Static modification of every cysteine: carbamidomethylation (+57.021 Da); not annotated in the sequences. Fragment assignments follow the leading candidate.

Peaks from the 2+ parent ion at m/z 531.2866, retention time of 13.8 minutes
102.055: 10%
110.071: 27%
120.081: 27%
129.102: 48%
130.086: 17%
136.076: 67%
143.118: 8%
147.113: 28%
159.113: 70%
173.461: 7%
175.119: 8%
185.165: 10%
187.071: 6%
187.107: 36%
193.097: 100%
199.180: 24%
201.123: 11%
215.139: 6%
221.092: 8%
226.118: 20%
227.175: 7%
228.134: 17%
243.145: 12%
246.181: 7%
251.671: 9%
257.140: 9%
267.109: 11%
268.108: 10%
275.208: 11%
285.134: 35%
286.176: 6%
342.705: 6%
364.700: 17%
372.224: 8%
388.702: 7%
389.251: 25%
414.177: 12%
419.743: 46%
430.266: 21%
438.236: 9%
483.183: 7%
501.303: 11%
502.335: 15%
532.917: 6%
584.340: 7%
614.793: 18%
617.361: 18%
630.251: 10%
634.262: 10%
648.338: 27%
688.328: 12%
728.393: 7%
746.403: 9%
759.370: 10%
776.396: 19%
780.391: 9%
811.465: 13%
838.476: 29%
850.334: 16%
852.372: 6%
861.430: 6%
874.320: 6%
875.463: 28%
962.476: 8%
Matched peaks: {"147.113": "y1", "246.181": "y2", "430.266": "y4", "501.303": "y5", "648.338": "y6", "776.396": "y7", "388.702": "y7(2+)", "875.463": "y8", "438.236": "y8(2+)", "187.107": "b2", "286.176": "b3", "129.102": "y1-H2O", "130.086": "y1-NH3", "584.340": "y6-CH4SO", "759.370": "y7-NH3", "811.465": "y8-CH4SO", "159.113": "a2"}
Interpretation: SVVQM(ox)APSVK
Confidence: 99%
PTMs: oxidation on M5
Mass error: -0.0 ppm
Bonds covered: 7 of 9
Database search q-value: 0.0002

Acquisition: Protease used: trypsin. The mass spectrometer used was Orbitrap Fusion, with HCD as the fragmentation method.